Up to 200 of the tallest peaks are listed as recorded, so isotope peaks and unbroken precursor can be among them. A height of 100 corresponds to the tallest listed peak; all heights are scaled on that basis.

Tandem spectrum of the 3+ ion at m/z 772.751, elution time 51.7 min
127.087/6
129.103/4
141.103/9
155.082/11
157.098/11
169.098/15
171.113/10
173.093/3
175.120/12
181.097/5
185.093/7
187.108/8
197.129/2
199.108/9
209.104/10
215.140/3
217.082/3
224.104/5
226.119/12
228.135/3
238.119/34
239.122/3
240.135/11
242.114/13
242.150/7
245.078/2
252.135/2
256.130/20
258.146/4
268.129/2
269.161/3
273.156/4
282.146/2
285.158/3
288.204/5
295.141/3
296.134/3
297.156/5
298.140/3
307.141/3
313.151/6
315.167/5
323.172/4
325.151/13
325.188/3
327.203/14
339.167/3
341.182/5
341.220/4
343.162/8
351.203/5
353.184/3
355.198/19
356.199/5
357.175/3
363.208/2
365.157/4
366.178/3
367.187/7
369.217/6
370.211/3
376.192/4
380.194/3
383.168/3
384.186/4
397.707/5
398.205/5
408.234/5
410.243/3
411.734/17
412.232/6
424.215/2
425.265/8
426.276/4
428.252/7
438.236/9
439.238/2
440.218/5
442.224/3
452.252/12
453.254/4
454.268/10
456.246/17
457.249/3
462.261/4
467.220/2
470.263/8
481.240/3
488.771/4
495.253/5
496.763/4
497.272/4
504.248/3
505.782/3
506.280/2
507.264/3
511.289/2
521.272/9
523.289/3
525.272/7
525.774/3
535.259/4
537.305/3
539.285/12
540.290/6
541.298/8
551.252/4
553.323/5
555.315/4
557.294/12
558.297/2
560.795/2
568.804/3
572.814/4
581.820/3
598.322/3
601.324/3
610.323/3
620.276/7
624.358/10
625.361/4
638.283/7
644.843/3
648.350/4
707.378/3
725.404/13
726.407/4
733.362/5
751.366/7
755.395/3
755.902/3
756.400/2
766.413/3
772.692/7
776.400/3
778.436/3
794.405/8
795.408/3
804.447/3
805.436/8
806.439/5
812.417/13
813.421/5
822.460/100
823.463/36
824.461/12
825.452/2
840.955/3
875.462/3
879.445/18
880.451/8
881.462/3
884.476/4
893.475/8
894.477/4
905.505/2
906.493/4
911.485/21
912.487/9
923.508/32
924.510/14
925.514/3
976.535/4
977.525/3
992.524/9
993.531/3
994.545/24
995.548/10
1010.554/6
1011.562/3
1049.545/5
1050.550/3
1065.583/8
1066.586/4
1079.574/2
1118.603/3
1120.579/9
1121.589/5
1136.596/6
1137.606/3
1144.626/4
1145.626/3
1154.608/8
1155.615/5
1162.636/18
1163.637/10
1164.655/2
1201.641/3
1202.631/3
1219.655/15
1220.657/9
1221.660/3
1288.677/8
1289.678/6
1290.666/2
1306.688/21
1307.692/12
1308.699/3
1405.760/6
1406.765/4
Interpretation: SPGTLTPTGVVSGPAATPTAQHLR
ID confidence: very strong, 98%
Monoisotopic mass: 2315.2234 Da
Cleavages seen: 21 of 23
Species: Homo sapiens
Identified fragments: 127.087 = int PG-CO; 141.103 = int PA-CO; 155.082 = int PG; 157.098 = a2; 169.098 = int PA; 171.113 = int TP-CO; 173.093 = int AT; 175.120 = y1; 181.097 = int TP-H2O; 185.093 = b2; 187.108 = int VS; 197.129 = int TL-H2O; 199.108 = int TP; 215.140 = int TL; 224.104 = b3-H2O; 226.119 = int GPA; 238.119 = int PGT-H2O; 239.122 = int PGT-H2O M+1; 240.135 = int PAA; 242.114 = b3; 256.130 = int PGT; 258.146 = int TGV; 288.204 = y2; 297.156 = int GPAA; 313.151 = int SGPA; 315.167 = a4; 325.151 = b4-H2O; 341.182 = int VSGP; 343.162 = b4; 355.198 = int PTGV; 356.199 = int PTGV M+1; 357.175 = int TPTG; 363.208 = y6(2+); 369.217 = int PGTL; 398.205 = int PTAQ; 408.234 = y3-NH3; 411.734 = y7(2+); 412.232 = y7(2+) M+1; 425.265 = y3; 428.252 = a5; 438.236 = b5-H2O; 439.238 = b5-H2O M+1; 454.268 = int PTGVV; 456.246 = b5; 457.249 = b5 M+1; 462.261 = y8(2+); 470.263 = int PGTLT; 488.771 = y9-H2O(2+); 539.285 = b6-H2O; 540.290 = b6-H2O M+1; 541.298 = int PTGVVS; 553.323 = y4; 557.294 = b6; 558.297 = b6 M+1; 572.814 = y11-H2O(2+); 581.820 = y11(2+); 601.324 = y12-H2O(2+); 624.358 = y5; 625.361 = y5 M+1; 644.843 = y13-H2O(2+); 648.350 = int PTAQHL; 725.404 = y6; 726.407 = y6 M+1; 755.395 = b8; 756.400 = b8 M+1; 794.405 = b9-H2O; 795.408 = b9-H2O M+1; 804.447 = y7-H2O; 805.436 = y7-NH3; 806.439 = y7-NH3 M+1; 812.417 = b9; 813.421 = b9 M+1; 822.460 = y7; 823.463 = y7 M+1; 824.461 = y7 M+2; 893.475 = b10-H2O; 894.477 = b10-H2O M+1; 905.505 = y8-H2O; 911.485 = b10; 912.487 = b10 M+1; 923.508 = y8; 924.510 = y8 M+1; 925.514 = y8 M+2; 976.535 = y9-H2O; 977.525 = y9-NH3; 994.545 = y9; 995.548 = y9 M+1; 1010.554 = b11; 1011.562 = b11 M+1; 1065.583 = y10; 1066.586 = y10 M+1; 1079.574 = b12-H2O; 1136.596 = b13-H2O; 1137.606 = b13-H2O M+1; 1144.626 = y11-H2O; 1145.626 = y11-H2O M+1; 1154.608 = b13; 1155.615 = b13 M+1; 1162.636 = y11; 1163.637 = y11 M+1; 1201.641 = y12-H2O; 1202.631 = y12-NH3; 1219.655 = y12; 1220.657 = y12 M+1; 1221.660 = y12 M+2; 1288.677 = y13-H2O; 1289.678 = y13-H2O M+1; 1306.688 = y13; 1307.692 = y13 M+1; 1308.699 = y13 M+2; 1405.760 = y14; 1406.765 = y14 M+1

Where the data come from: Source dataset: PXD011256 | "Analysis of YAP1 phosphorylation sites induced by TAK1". The sample was taken from Homo sapiens. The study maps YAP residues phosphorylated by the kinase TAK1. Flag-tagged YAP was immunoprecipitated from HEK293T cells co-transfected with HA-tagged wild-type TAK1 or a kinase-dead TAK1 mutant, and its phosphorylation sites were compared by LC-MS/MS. Conditions of this sample: strain: HEK293T; material: cells; genotype: Flag-YAP with HA-TAK1 kinase-dead overexpression; extract: anti-Flag immunoprecipitate (YAP). Digestion of the proteins employed trypsin. Instrument: LTQ Orbitrap Elite; fragmentation: HCD.